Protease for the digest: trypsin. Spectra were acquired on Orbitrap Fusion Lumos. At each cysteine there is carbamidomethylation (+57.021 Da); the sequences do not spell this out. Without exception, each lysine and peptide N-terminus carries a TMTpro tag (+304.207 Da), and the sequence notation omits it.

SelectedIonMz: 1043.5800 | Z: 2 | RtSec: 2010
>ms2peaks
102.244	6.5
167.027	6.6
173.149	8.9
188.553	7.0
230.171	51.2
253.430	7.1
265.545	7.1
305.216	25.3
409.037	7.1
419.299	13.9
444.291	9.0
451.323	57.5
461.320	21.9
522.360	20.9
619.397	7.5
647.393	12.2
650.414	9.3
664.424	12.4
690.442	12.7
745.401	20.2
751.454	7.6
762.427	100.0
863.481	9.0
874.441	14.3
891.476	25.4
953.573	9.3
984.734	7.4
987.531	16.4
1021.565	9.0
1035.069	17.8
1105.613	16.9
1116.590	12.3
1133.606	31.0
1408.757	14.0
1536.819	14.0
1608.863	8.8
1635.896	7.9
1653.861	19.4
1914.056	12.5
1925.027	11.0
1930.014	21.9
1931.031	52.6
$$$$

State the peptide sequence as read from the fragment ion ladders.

Taking the precursor at m/z 1043.5800 with its charge of 2+, we get a neutral mass of 2085.145 Da.

Series: y; read from: C-terminus; start: water plus a proton (19.018):
y1 451.323: +432.305 = K(+304.21)
y2 522.360: +71.037 = A
y3 650.414: +128.054 = Q
y4 751.454: +101.040 = T
Last y -> MH+ (whole peptide): 1334.70 = a gap, left open

For the b series, read from the N-terminus and start from a proton (1.007):
b1 461.320: +460.313 = R with the terminal +304.21
b2 647.393: +186.073 = W
b3 762.427: +115.034 = D
b4 891.476: +129.049 = E
b6 1133.606: +242.130 = a mass that would fit E + L/I

Joining the ladders at b 1133.606 and y 751.454: 202.10 = a mass that would fit T + T

These steps get as far as RWDE[242.130][202.10]TQAK, leaving the gaps open.

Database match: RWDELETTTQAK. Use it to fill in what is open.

242.130 Da is LE, whose residues add up to 242.127.
202.10 Da is TT, whose residues add up to 202.095.
Calculated mass 2085.135 Da; observed 2085.145 Da.

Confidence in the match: 0.99
Peak labels: 762.427 is b3 | 451.323 is y1 | 1133.606 is b6 | 891.476 is b4 | 305.216 is intact tag | 461.320 is b1 | 522.360 is y2 | 745.401 is b3-NH3 | 1035.069 is precursor-NH3^2+ | 987.531 is b5-NH3 | 874.441 is b4-NH3 | 1116.590 is b6-NH3 | 647.393 is b2 | 953.573 is y6 | 650.414 is y3 | 863.481 is a4 | 751.454 is y4 | 619.397 is a2